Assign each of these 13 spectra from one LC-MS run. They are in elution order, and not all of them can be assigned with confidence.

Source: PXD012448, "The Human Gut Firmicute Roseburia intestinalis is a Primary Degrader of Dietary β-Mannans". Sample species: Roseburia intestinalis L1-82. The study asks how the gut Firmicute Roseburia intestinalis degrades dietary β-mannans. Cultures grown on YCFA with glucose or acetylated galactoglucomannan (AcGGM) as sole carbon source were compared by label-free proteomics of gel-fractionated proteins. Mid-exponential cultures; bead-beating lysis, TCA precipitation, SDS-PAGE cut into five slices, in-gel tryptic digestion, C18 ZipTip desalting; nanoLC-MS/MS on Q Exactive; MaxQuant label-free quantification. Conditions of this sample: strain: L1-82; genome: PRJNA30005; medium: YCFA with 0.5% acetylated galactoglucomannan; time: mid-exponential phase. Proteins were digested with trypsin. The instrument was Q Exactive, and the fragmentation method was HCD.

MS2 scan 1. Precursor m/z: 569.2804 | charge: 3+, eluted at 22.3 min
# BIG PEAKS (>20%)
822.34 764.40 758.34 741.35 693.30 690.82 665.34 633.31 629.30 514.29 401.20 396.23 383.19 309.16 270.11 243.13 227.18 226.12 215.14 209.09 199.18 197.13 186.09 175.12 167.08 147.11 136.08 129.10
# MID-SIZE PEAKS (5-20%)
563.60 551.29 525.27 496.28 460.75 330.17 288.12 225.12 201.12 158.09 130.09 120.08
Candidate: LLESAIANAENNNGM[+15.9949]K selected as M+1
Confidence in the match: 90%
Other contenders: nothing close
Molecular formula: C69H117N21O27S | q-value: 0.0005 | Taxon: Roseburia intestinalis | Residues the ladder does not order: E3-A5, I6-A9, N11-M15
Ion assignments: a2 199.18 | y1-H2O 129.10 | b2 227.18 | y6 693.30 | b5 514.29 | y6-CH4SO 629.30 | int(ESA-H2O) 270.11 | int(LESA) 401.20 | y1 147.11 | y7-CH4SO 758.34 | y7 822.34 | b5-H2O 496.28 | int(LES) 330.17 | int(ESA) 288.12 | y1-NH3 130.09

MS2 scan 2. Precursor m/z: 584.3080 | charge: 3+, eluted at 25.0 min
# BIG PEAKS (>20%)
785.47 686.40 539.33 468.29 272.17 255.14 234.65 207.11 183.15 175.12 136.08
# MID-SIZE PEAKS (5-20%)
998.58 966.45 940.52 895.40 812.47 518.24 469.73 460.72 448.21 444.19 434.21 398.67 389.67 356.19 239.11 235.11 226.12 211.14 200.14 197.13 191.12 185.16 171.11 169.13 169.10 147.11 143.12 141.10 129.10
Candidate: APQW[+31.9898]THGGVVFAPVPR
Confidence in the match: 85%
Other contenders: nothing close
Molecular formula: C81H119N23O21 | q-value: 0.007 | Taxon: Roseburia intestinalis | Residues the ladder does not order: A1-P2, Q3-H6, G7-V9, P13-V14
Ion assignments: y4 468.29 | y6 686.40 | y5 539.33 | y2-NH3 255.14 | y2 272.17 | y7 785.47 | y4²⁺ 234.65 | y1 175.12 | a2 141.10 | y10 998.58 | int(PQ) 226.12 | b9 966.45 | b2 169.10 | int(PQW[+31.9898]) 444.19 | int(PV-CO) 169.13 | int(TH) 239.11 | int(PV) 197.13

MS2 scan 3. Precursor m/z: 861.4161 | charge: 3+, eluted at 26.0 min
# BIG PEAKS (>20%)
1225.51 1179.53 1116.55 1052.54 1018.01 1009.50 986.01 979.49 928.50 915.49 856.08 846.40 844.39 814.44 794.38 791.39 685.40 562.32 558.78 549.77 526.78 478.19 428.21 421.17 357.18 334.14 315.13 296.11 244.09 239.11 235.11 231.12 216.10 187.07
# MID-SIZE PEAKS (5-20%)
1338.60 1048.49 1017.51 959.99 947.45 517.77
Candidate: GEFSQN[+0.9840]GFKNDLKHTEGVLSM[+15.9949]AR
Confidence in the match: 85%
Other contenders: nothing close
Molecular formula: C110H172N32O38S | Taxon: Roseburia intestinalis | Residues the ladder does not order: G1-E2, G7-D11, T15-R23
Ion assignments: y9 979.49 | y10²⁺ 558.78 | y9-CH4SO 915.49 | b2 187.07 | b4 421.17 | y10 1116.55 | y8-CH4SO 814.44 | b3 334.14 | y10-CH4SO²⁺ 526.78 | y7-CH4SO 685.40 | b15-NH3²⁺ 844.39 | y10-H2O²⁺ 549.77 | b11 1225.51 | int(FSQN[+0.9840]) 478.19 | y18²⁺ 1017.51 | y17²⁺ 959.99 | b12 1338.60

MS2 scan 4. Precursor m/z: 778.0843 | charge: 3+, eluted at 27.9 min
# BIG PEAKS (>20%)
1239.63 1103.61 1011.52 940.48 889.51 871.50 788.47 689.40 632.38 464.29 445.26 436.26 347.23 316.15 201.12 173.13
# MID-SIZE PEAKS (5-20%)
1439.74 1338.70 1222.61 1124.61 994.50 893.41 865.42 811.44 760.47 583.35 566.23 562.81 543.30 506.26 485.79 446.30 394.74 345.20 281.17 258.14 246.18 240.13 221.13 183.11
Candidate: [+57.0215]-MPIAVPAGVTVDIAENNHVTVK
Confidence in the match: 60%
Other contenders: nothing close
Ion assignments: int(TVD) 316.15 | y9 1011.52 | y11 1239.63 | y8 940.48 | y3 347.23 | y10 1124.61 | int(GVT-H2O) 240.13 | y5 583.35 | y7 811.44 | y4 446.30 | y12 1338.70 | y2 246.18 | int(GVT) 258.14 | y9²⁺ 506.26 | y10²⁺ 562.81 | y11-NH3 1222.61 | y13 1439.74 | y9-NH3 994.50

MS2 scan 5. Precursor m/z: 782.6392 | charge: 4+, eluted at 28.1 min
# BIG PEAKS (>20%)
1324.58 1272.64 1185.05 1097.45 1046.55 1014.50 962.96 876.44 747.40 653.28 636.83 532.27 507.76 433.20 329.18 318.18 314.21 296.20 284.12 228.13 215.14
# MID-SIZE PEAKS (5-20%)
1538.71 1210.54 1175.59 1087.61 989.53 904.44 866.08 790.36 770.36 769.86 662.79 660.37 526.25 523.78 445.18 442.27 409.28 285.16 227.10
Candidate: VLTLNLGYSH[+57.0215]PVEMEDPEGLESKVDGNK
Confidence in the match: 15%
Other contenders: VLTLNLGYSHPVEM[+57.0215]EDPEGLESKVDGNK - 5%; VLTLNLGYSHPVE[+57.0215]MEDPEGLESKVDGNK - 5%; VLTLNLGYSHPVEME[+57.0215]DPEGLESKVDGNK - 5%
The fragments leave the site open.
Ion assignments (first sequence): y12 1272.64 | y12²⁺ 636.83 | int(LT) 215.14 | int(TLN) 329.18 | y3 318.18 | b3 314.21 | int(LN) 228.13 | b3-H2O 296.20 | y10 1046.55 | y8 876.44 | y7 747.40 | int(PEG) 284.12 | y5 532.27 | y4 433.20 | int(YSH[+57.0215]) 445.18 | int(PE) 227.10 | int(NLG) 285.16 | y11 1175.59 | y10²⁺ 523.78 | int(PEGLE) 526.25 | int(LTLN) 442.27 | b4-H2O 409.28 | y6 660.37 | y9 989.53

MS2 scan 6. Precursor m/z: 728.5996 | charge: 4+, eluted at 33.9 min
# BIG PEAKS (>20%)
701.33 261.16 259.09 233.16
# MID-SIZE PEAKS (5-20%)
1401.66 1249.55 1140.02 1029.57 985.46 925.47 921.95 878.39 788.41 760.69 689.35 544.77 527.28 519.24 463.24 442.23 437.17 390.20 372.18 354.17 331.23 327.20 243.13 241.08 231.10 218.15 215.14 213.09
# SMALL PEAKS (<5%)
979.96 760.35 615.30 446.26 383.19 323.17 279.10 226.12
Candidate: FIEEIGTYDPTKDPSEYHVNEDLAK selected as M+1
Confidence in the match: 99%
Other contenders: nothing close
Molecular formula: C130H192N30O46 | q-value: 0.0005 | Taxon: Roseburia intestinalis | Residues the ladder does not order: F1-I2, T7-D9, P10-D13, P14-E16, V19-E21, A24-K25
Ion assignments: a2 233.16 | b2 261.16 | int(EE) 259.09 | y12²⁺ 701.33 | y16²⁺ 921.95 | y7 788.41 | int(DPTK) 442.23 | b6 689.35 | y3 331.23 | y12 1401.66 | y2 218.15 | int(EE-CO) 231.10 | int(IE-CO) 215.14 | y8 925.47 | b4 519.24 | int(IE) 243.13 | int(EE-H2O) 241.08 | y20³⁺ iso1 760.69 | int(IEE) 372.18 | b3 390.20 | y8²⁺ 463.24 | int(PTK) 327.20 | y9²⁺ 544.77 | int(DP) 213.09 | int(GTYD) 437.17 | y20²⁺ 1140.02 | int(IEE-H2O) 354.17 | int(YD) 279.10 | y20³⁺ 760.35 | y4 446.26

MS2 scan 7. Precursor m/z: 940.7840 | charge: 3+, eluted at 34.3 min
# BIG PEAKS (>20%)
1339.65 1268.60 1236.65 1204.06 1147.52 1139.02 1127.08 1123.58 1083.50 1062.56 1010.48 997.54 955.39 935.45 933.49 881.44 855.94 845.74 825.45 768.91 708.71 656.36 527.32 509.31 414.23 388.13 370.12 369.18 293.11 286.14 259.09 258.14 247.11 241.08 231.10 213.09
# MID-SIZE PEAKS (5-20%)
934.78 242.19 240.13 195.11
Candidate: N[+0.9840]GIKIEGLERPVNDISEKEEEEEY
Confidence in the match: 90%
Other contenders: nothing close
Molecular formula: C120H190N30O48 | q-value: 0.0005 | Taxon: Roseburia intestinalis | Residues the ladder does not order: N1-I3, G7-D14, S16-E17, E19-Y24
Ion assignments: int(EE) 259.09 | b5 527.32 | y20²⁺ 1204.06 | int(EE-H2O) 241.08 | y2-H2O 293.11 | y19²⁺ 1147.52 | b14²⁺ 768.91 | int(EEE) 388.13 | a3 258.14 | int(EEE-H2O) 370.12 | b3 286.14 | y21³⁺ 845.74 | int(EE-CO) 231.10 | b6 656.36 | b4 414.23 | b17²⁺ 933.49 | y7 955.39 | b18²⁺ 997.54 | b15²⁺ 825.45 | b5-H2O 509.31 | parent-H2O³⁺ 934.78 | int(IK) 242.19

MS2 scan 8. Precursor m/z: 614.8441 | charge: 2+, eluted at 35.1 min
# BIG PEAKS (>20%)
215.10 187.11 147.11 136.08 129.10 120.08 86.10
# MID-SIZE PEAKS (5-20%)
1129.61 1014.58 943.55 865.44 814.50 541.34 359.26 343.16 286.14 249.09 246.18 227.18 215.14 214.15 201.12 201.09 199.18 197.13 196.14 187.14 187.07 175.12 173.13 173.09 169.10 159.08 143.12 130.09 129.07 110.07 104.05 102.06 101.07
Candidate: VDAENN[+0.9840]LLLVK
Confidence in the match: 50%
Other contenders: VDAEN[+0.9840]NLLLVK - 45%
The fragments leave the site open.
Taxon: Roseburia intestinalis
Ion assignments (first sequence): Imm-L/I 86.10 | b2 215.10 | y1-H2O 129.10 | y1 147.11 | a2 187.11 | int(LL-CO) 199.18 | y1-NH3 130.09 | Imm-E 102.06 | y9 1014.58 | int(AE-CO) 173.09 | y7 814.50 | int(LL) 227.18 | b3 286.14 | int(AE) 201.09 | y2 246.18 | y3 359.26 | int(DA) 187.07 | y10 1129.61 | int(DA-CO) 159.08 | y8 943.55 | int(NN[+0.9840]L) 343.16

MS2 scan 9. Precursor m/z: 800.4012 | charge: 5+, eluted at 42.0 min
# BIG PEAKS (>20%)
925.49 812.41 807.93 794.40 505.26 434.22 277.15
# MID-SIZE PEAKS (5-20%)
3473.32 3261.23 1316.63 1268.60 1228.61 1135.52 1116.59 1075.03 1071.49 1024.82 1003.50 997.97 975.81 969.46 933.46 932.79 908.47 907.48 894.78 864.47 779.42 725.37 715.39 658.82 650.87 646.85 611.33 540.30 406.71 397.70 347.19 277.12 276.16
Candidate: KGPAWANSLFEDNAEHGLGM[+15.9949]QIGQEVLRDQAIASAEK selected as M+1
Confidence in the match: 99%
Other contenders: nothing close
Molecular formula: C172H270N50O58S | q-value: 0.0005 | Taxon: Roseburia intestinalis | Residues the ladder does not order: K1-W5, E11-D12, N13-L18, V26-I32, E36-K37
Ion assignments: y15²⁺ 807.93 | b8 812.41 | b9 925.49 | y4 434.22 | b8-H2O 794.40 | y5 505.26 | b21²⁺ 1135.52 | y16²⁺ 864.47 | y13²⁺ 715.39 | b20²⁺ 1071.49 | b19²⁺ 997.97 | y28³⁺ 1024.82 | b7 725.37 | b8²⁺ 406.71 | y14²⁺ 779.42 | b8-H2O²⁺ 397.70 | b18²⁺ 969.46 | y2 276.16 | y12²⁺ 650.87 | y27³⁺ 975.81 | b6 611.33 | int(FE) 277.12 | y3 347.19 | b9-NH3 908.47 | b5 540.30 | b12 1316.63 | b12²⁺ 658.82 | b9-H2O 907.48

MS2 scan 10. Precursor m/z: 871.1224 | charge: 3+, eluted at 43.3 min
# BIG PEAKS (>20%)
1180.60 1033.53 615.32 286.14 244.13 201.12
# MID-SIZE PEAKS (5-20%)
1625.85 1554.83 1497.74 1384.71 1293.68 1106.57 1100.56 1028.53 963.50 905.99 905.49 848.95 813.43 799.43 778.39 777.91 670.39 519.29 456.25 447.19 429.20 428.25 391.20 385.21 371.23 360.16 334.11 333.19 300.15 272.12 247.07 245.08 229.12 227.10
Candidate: VADLGVDMLAAGIGNIHGKYPANWK selected as M+1
Confidence in the match: 99%
Other contenders: nothing close
Molecular formula: C118H184N32O33S | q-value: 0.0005 | Taxon: Roseburia intestinalis | Residues the ladder does not order: V1-D3, D7-M8, G12-I13, G14-I16, G18-K19, P21-N23, W24-K25
Ion assignments: b3 286.14 | y5 615.32 | int(DL-CO) 201.12 | b5 456.25 | int(ADL) 300.15 | y8 963.50 | y9 1100.56 | y16²⁺ 848.95 | int(DL) 229.12 | y12 1384.71 | y6 778.39 | y19²⁺ 1028.53 | y2 333.19 | y21²⁺ 1106.57 | y15²⁺ 813.43 | int(DLGV) 385.21 | y14²⁺ 777.91 | y14 1554.83 | y17²⁺ iso1 905.99 | int(DML) 360.16 | a5 428.25 | int(DM) 247.07 | int(GVD) 272.12 | y15 1625.85 | y17²⁺ 905.49

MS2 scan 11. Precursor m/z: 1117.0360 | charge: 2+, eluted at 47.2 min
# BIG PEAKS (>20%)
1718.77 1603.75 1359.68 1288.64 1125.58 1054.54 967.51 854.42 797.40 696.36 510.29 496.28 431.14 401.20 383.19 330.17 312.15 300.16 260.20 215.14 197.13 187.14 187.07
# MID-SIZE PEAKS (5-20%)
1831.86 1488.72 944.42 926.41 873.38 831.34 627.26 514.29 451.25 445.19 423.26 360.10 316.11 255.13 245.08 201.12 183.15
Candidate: ADITLDDEAYASLGTGESYLK selected as M+1
Confidence in the match: 99%
Other contenders: nothing close
Molecular formula: C97H150N22O38 | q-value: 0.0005 | Residues the ladder does not order: A1-D2, G16-E17, L20-K21
Ion assignments: y8 854.42 | b4-H2O 383.19 | y11 1125.58 | y10 1054.54 | y12 1288.64 | b4 401.20 | y4 510.29 | y16 1718.77 | y13 1359.68 | int(IT) 215.14 | b3 300.16 | y6 696.36 | int(DIT) 330.17 | y9 967.51 | int(IT-CO) 187.14 | int(IT-H2O) 197.13 | y2 260.20 | int(DDEA) 431.14 | b5-H2O 496.28 | y15 1603.75 | y7 797.40 | int(DIT-H2O) 312.15 | b2 187.07 | y14 1488.72 | int(DEA) 316.11 | y3 423.26 | y17 1831.86 | int(TLDD) 445.19 | b9 944.42 | int(SL) 201.12 | b5 514.29 | b8 873.38 | int(DDE) 360.10 | int(DE) 245.08 | b9-H2O 926.41

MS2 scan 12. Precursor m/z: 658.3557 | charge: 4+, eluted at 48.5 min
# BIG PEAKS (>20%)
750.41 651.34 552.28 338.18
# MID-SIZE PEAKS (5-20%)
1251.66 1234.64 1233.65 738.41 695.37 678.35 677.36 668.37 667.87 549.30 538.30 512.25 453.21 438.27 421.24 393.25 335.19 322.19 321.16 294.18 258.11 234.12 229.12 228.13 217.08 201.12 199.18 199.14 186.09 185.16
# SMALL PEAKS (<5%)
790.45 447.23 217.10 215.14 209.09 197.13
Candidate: QPIVQEISENIKDAQSVVVVDYR selected as M+1
Confidence in the match: 90%
Other contenders: nothing close
Molecular formula: C115H189N31O39 | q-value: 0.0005 | Taxon: Roseburia intestinalis | Residues the ladder does not order: Q1-V4, Q5-E6, I7-I11, K12-V17, Y22-R23
Ion assignments: y2 338.18 | y5 651.34 | y6 750.41 | y4 552.28 | y3 453.21 | b4-NH3 421.24 | b6-NH3 678.35 | b6 695.37 | b11-NH3 1234.64 | int(VV) 199.14 | b11-H2O 1233.65 | b6-H2O 677.36 | y2-NH3 321.16 | b4 438.27 | int(IS) 201.12 | int(SE) 217.08 | b11 1251.66 | int(QE) 258.11 | b5-NH3 549.30 | int(VQ) 228.13 | b7-H2O 790.45 | b2-NH3 209.09

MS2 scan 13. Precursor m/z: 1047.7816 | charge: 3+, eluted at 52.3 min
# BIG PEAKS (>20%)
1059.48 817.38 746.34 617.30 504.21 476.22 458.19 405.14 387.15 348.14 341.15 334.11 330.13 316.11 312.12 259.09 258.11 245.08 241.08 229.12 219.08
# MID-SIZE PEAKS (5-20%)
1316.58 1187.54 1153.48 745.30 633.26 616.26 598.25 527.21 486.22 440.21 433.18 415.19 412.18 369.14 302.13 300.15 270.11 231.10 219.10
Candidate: M[+15.9949]ADAVIEANQGAEMTAEEAESAAADEAVEEA selected as M+2
Confidence in the match: 90%
Other contenders: nothing close
Molecular formula: C125H199N33O57S2 | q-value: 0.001 | Taxon: Roseburia intestinalis | Residues the ladder does not order: M1-A2, N9-Q10, G11-A12, M14-V28, E30-A31
Ion assignments: b5 504.21 | int(EE-H2O) 241.08 | b4 405.14 | y3-H2O 330.13 | int(ADE) 316.11 | b6 617.30 | int(EE) 259.09 | b3 334.11 | b2 219.08 | b7 746.34 | int(VE) 229.12 | a5 476.22 | int(AADE) 387.15 | b4-CH4SO 341.15 | b8 817.38 | int(ADA) 258.11 | y3 348.14 | b10 1059.48 | int(DE) 245.08 | y2 219.10 | b3-CH4SO 270.11 | b13 1316.58 | int(EE-CO) 231.10 | int(EAV) 300.15 | int(TAE) 302.13 | b5-CH4SO 440.21 | int(DEAV) 415.19 | int(AEMT) 433.18 | b12 1187.54